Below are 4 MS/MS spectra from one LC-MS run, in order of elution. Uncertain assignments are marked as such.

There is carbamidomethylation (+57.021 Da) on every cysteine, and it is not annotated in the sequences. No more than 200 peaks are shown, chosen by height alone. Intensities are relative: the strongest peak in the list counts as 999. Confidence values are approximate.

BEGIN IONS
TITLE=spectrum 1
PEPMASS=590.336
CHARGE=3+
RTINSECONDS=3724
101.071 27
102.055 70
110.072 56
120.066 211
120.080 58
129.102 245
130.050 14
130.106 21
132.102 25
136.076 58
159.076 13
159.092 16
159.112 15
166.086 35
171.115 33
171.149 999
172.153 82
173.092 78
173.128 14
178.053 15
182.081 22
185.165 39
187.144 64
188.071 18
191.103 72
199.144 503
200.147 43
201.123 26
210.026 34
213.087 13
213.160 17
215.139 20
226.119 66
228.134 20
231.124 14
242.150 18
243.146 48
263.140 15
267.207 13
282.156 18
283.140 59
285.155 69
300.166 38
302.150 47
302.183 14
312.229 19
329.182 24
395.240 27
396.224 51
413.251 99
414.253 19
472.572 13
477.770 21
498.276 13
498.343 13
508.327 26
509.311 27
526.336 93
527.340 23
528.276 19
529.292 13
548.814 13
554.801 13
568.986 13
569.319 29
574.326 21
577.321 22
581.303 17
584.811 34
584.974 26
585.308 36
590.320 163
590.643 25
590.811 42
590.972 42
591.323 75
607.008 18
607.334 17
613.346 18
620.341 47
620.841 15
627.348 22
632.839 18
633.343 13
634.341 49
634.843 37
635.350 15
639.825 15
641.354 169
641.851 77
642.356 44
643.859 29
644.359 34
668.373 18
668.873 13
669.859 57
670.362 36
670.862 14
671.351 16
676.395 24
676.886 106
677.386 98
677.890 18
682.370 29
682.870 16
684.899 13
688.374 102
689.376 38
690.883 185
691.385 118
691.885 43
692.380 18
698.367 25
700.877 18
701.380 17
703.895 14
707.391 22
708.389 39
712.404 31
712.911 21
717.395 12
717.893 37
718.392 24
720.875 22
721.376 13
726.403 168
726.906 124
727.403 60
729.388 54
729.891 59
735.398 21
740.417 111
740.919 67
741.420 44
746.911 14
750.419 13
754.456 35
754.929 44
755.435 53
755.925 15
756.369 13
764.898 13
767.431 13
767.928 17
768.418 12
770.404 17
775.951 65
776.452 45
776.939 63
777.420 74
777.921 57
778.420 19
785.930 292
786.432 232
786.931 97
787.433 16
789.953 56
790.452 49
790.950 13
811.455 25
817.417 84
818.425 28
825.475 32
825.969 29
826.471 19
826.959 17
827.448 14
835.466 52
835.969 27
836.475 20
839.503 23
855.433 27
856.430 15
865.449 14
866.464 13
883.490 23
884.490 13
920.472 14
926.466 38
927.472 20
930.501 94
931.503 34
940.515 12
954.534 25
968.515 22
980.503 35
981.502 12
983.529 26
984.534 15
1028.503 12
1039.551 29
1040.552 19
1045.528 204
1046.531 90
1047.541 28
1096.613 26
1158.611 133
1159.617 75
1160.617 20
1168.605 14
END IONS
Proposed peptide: VVLGNKIDLENRQVAT [very strong, 99%]
Share of listed intensity explained: 52% | Protein match: Ras-related protein Rab-7a (RAB7A, P51149) | Position in protein: 121-136 | Species: Homo sapiens | Cleavage: one end was not made by the enzyme
Marked peaks:
120.066	y1 +T
191.103	y2 +A
574.326	y5 +RQV
688.374	y6 +N
817.417	y7 +E
930.501	y8 +L
1045.528	y9 +D
1158.611	y10 +I
643.859	y11^2+ +K
700.877	y12^2+ +N
729.388	y13^2+ +G
785.930	y14^2+ +L
835.466	y15^2+ +V
199.144	b2 +VV
312.229	b3 +L
839.503	b8
676.395	b12^2+
740.417	b13^2+ +Q
789.953	b14^2+ +V
825.475	b15^2+ +A
102.055	y1-18
173.092	y2-18
671.351	y6-17
1028.503	y9-17
720.875	y13-17^2+
777.420	y14-17^2+
826.959	y15-17^2+
171.149	a2
171.115	internal-LG
185.165	internal-VL-28
213.160	internal-VL
228.134	internal-QV
243.146	internal-NK
285.155	internal-LGN
300.166	internal-GNK
413.251	internal-LGNK
498.276	internal-NRQV
101.071	Imm-Q
172.153	a2 13C
200.147	b2 13C
414.253	internal-LGNK 13C
644.359	y11^2+ 13C
689.376	y6 13C
701.380	y12^2+ 13C
721.376	y13-17^2+ 13C
729.891	y13^2+ 13C
740.919	b13^2+ 13C
741.420	b13^2+ 13C2
777.921	y14-17^2+ 13C
778.420	y14-17^2+ 13C2
786.432	y14^2+ 13C
786.931	y14^2+ 13C2
787.433	y14^2+ 13C3
790.452	b14^2+ 13C
790.950	b14^2+ 13C2
818.425	y7 13C
825.969	b15^2+ 13C
826.471	b15^2+ 13C2
835.969	y15^2+ 13C
836.475	y15^2+ 13C2
931.503	y8 13C
1046.531	y9 13C
1047.541	y9 13C2
1159.617	y10 13C
1160.617	y10 13C2

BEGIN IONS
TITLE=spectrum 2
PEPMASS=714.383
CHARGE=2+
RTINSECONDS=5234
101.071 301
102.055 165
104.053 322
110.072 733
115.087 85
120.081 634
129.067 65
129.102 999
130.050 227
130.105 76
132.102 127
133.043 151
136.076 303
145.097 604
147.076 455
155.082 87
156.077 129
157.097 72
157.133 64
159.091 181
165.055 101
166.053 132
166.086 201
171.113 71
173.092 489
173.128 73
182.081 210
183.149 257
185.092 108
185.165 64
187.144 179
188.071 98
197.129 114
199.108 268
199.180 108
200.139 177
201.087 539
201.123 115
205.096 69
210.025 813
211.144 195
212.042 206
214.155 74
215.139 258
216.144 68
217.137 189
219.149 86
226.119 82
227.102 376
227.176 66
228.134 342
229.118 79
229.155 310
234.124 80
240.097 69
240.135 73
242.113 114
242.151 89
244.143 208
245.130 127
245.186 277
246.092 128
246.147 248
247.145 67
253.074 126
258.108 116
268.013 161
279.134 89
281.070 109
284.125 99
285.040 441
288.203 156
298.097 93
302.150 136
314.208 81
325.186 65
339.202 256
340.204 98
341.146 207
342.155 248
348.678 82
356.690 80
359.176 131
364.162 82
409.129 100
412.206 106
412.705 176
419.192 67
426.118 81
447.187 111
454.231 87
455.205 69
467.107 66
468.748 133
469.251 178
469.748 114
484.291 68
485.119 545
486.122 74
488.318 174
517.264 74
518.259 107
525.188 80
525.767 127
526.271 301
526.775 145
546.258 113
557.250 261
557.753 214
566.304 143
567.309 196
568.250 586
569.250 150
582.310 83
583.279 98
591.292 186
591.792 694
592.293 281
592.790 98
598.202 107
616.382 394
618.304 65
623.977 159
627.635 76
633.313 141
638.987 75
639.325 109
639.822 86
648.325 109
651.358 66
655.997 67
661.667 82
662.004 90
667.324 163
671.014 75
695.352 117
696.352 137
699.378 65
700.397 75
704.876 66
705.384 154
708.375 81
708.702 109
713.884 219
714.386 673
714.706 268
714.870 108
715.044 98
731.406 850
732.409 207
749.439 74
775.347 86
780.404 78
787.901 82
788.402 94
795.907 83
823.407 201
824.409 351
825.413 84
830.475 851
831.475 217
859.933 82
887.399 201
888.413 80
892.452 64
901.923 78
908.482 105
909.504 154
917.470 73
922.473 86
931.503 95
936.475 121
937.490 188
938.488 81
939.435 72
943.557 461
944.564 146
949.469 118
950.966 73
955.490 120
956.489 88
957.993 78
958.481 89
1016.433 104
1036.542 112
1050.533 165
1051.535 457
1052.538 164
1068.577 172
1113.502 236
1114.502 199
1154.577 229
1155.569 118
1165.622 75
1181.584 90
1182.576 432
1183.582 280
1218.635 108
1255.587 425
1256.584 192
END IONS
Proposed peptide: RSPPQEQINMLL via the M+2 peak [strong, 90%]
Share of listed intensity explained: 20%
Marked peaks:
132.102	y1 +L
245.186	y2 +L
731.406	y6
244.143	b2 +RS
566.304	b5 +PPQ
695.352	b6 +E
823.407	b7 +Q
412.206	b7^2+
468.748	b8^2+ +I
1050.533	b9 +N
525.767	b9^2+
1181.584	b10 +M
591.292	b10^2+
227.176	y2-18
639.325	b11-17^2+
101.071	Imm-Q
102.055	Imm-E
104.053	Imm-M
412.705	b7^2+ 13C
469.251	b8^2+ 13C
469.748	b8^2+ 13C2
526.271	b9^2+ 13C
526.775	b9^2+ 13C2
567.309	b5 13C
591.792	b10^2+ 13C
592.293	b10^2+ 13C2
592.790	b10^2+ 13C3
639.822	b11-17^2+ 13C
696.352	b6 13C
732.409	y6 13C
824.409	b7 13C
825.413	b7 13C2
1051.535	b9 13C
1052.538	b9 13C2

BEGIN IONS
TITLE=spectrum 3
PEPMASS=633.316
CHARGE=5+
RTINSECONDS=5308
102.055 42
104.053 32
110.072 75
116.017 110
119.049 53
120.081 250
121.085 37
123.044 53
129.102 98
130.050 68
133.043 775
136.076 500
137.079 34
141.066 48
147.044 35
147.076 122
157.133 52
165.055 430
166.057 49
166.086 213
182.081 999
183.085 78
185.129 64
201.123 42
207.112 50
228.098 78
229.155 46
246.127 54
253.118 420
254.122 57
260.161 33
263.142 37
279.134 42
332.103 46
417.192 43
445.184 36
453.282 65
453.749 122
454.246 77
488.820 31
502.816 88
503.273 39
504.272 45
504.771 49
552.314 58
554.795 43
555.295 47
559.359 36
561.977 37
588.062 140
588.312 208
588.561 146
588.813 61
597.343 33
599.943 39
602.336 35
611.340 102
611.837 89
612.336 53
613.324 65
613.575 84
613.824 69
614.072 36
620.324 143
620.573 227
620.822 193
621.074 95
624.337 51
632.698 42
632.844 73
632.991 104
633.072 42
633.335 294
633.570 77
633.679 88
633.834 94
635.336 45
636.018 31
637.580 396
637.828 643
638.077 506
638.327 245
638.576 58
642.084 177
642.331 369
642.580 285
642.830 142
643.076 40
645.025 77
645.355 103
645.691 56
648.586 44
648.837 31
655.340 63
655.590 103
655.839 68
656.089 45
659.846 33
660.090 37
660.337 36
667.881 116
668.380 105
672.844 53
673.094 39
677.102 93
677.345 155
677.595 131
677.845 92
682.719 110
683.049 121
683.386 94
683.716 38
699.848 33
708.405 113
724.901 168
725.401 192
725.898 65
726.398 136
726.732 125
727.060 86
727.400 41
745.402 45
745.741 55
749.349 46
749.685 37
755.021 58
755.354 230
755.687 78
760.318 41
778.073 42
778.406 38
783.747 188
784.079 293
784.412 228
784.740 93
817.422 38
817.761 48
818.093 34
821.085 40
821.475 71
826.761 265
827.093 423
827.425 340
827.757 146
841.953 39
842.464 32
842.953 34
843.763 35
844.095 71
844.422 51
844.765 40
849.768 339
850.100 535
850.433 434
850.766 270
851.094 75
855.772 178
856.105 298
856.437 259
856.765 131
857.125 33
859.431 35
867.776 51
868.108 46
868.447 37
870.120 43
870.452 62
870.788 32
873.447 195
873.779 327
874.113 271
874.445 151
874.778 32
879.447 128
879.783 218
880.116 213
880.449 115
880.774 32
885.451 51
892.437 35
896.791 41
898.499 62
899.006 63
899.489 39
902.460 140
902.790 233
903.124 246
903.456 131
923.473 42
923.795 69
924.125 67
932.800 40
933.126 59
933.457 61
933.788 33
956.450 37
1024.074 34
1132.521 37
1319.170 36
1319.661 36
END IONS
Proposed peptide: SRNSKPVHTTILNPHIHLMGDESACIAY via the M+1 peak [very weak, 35%]; alternatively SRNSKPVHTTILN[Deamidated]PHIHLMGDESACIAY [very weak, 5%]
The 1 Da shift has two readings: isotope or deamidation.
Marked peaks for the first candidate:
182.081	y1 +Y
253.118	y2 +A
453.749	b8^2+
504.272	b9^2+ +T
554.795	b10^2+ +T
611.340	b11^2+ +I
667.881	b12^2+ +L
724.901	b13^2+ +N
841.953	b15^2+ +PH
898.499	b16^2+ +I
645.025	b17^3+ +H
682.719	b18^3+ +L
745.402	b20^3+ +MG
783.747	b21^3+ +D
826.761	b22^3+ +E
855.772	b23^3+ +S
879.447	b24^3+ +A
932.800	b25^3+ +C
555.295	b5-18
602.336	b11-18^2+
102.055	Imm-E
104.053	Imm-M
110.072	Imm-H
133.043	Imm-C(cam)
136.076	Imm-Y
137.079	Imm-Y 13C
183.085	y1 13C
254.122	y2 13C
454.246	b8^2+ 13C
504.771	b9^2+ 13C
611.837	b11^2+ 13C
612.336	b11^2+ 13C2
645.355	b17^3+ 13C
645.691	b17^3+ 13C2
668.380	b12^2+ 13C
683.049	b18^3+ 13C
683.386	b18^3+ 13C2
683.716	b18^3+ 13C3
725.401	b13^2+ 13C
725.898	b13^2+ 13C2
745.741	b20^3+ 13C
784.079	b21^3+ 13C
784.412	b21^3+ 13C2
784.740	b21^3+ 13C3
827.093	b22^3+ 13C
827.425	b22^3+ 13C2
827.757	b22^3+ 13C3
856.105	b23^3+ 13C
856.437	b23^3+ 13C2
856.765	b23^3+ 13C3
879.783	b24^3+ 13C
880.116	b24^3+ 13C2
880.449	b24^3+ 13C3
899.006	b16^2+ 13C

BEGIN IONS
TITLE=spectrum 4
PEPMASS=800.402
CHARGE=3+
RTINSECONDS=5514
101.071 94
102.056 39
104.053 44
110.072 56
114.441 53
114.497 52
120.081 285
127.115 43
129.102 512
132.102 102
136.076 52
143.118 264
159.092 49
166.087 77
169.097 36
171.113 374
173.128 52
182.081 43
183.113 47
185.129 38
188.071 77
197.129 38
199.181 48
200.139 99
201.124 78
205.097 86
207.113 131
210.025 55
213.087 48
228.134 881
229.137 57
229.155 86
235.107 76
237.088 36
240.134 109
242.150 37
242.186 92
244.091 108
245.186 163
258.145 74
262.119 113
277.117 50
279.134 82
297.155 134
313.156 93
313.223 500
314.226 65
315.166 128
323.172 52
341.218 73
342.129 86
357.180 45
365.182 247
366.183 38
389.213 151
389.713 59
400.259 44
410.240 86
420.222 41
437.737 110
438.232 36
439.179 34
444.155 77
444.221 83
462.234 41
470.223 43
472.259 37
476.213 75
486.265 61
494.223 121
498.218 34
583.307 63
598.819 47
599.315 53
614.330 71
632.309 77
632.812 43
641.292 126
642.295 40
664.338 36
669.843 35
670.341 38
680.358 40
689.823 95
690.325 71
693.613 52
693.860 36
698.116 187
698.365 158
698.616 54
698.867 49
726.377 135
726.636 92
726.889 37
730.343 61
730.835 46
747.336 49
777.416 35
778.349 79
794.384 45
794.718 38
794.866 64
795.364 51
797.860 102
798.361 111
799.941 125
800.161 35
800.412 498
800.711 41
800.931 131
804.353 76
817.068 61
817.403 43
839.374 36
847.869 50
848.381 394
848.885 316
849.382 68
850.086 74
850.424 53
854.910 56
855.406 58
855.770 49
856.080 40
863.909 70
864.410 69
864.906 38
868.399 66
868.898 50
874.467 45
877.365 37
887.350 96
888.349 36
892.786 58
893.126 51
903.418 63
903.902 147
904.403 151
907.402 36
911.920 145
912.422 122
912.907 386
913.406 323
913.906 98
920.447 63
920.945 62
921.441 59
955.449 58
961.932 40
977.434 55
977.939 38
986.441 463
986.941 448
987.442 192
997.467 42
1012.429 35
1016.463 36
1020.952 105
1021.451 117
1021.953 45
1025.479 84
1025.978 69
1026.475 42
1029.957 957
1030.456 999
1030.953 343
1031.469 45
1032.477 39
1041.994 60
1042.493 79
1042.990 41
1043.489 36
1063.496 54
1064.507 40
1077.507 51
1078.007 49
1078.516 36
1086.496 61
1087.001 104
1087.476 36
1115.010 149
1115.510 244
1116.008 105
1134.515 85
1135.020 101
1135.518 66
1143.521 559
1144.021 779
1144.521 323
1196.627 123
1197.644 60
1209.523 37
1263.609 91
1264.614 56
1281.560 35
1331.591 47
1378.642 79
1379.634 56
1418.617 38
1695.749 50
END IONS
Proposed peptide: LKPDEPPPPPQPCADSLQDALL via the M+1 peak [strong, 90%]
Share of listed intensity explained: 9% | Protein match: cGMP-dependent 3',5'-cyclic phosphodiesterase (PDE2A, O00408) | Position in protein: 31-52 | Species: Homo sapiens
Marked peaks:
132.102	y1 +L
245.186	y2 +L
242.186	b2 +LK
583.307	b5 +PDE
680.358	b6 +P
777.416	b7 +P
389.213	b7^2+
874.467	b8 +P
437.737	b8^2+
486.265	b9^2+ +P
1196.627	b11 +PQ
598.819	b11^2+
863.909	b16^2+
920.447	b17^2+ +L
1041.994	b19^2+ +QD
1077.507	b20^2+ +A
854.910	b16-18^2+
101.071	Imm-Q
102.056	Imm-E
389.713	b7^2+ 13C
599.315	b11^2+ 13C
855.406	b16-18^2+ 13C
864.410	b16^2+ 13C
864.906	b16^2+ 13C2
920.945	b17^2+ 13C
921.441	b17^2+ 13C2
1042.493	b19^2+ 13C
1042.990	b19^2+ 13C2
1043.489	b19^2+ 13C3
1078.007	b20^2+ 13C
1078.516	b20^2+ 13C2

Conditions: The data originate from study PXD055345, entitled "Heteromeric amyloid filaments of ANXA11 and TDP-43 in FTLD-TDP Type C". The sample originates from Homo sapiens. Sample conditions: material: prefrontal cortex, sarkosyl-insoluble filament extract; clinical group: FTLD-TDP type C; extract: sarkosyl-insoluble, chymotrypsin digest; fraction: 3. Enzyme used for proteolysis: chymotrypsin. Spectra from Q Exactive Plus, fragmentation method HCD.